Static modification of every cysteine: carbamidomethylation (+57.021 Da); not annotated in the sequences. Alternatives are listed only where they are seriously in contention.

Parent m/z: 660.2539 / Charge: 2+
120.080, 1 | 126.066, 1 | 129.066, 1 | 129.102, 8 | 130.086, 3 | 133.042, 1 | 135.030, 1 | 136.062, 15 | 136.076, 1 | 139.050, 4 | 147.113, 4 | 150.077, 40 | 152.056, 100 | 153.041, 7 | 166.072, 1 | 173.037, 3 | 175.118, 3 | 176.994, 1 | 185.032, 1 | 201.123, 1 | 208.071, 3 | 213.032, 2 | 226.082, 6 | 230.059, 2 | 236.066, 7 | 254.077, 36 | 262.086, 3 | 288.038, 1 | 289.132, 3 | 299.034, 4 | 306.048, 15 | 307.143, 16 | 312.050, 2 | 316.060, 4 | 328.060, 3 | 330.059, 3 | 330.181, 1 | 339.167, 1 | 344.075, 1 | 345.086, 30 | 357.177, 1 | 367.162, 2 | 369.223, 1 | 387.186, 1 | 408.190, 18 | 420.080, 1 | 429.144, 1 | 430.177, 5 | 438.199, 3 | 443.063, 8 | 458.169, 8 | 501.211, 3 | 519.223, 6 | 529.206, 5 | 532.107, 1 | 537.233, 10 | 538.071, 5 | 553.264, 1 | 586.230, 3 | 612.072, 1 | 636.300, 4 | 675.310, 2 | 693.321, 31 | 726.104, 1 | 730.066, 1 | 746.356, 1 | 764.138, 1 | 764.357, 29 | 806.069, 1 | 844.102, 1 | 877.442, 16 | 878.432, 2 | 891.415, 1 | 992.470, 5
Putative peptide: S[+79.9663]CDLAGVETCK, 0.99
Modifications: phosphorylation on S1
Molecular formula: C48H83N14O23PS2
Calculated mass: 1318.4935 Da
Precursor mass error: -0.2 ppm
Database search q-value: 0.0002
Protein match: Leucine carboxyl methyltransferase 1 (Lcmt1, A2RTH5)
Location: 247-257
Protein's organism: Mus musculus
Order taken from the database: S1-C2
Peak annotations: 147.113 (y1), 307.143 (y2), 408.190 (y3), 537.233 (y4), 636.300 (y5), 693.321 (y6), 764.357 (y7), 877.442 (y8), 992.470 (y9), 443.063 (b3), 129.102 (y1-H2O), 130.086 (y1-NH3), 289.132 (y2-H2O), 519.223 (y4-H2O), 675.310 (y6-H2O), 230.059 (b2-H3PO4), 345.086 (b3-H3PO4), 458.169 (b4-H3PO4), 529.206 (b5-H3PO4), 586.230 (b6-H3PO4), 357.177 (internal DLAG), 387.186 (internal GVET), 133.042 (imm(C(cam)))

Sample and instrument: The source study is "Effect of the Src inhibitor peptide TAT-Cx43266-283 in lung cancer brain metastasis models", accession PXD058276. The sample analysed here came from Mus musculus. Experimental condition: extract: phosphopeptides (titanium dioxide enrichment). Enzymatic digestion was performed using trypsin. MS used: Q Exactive.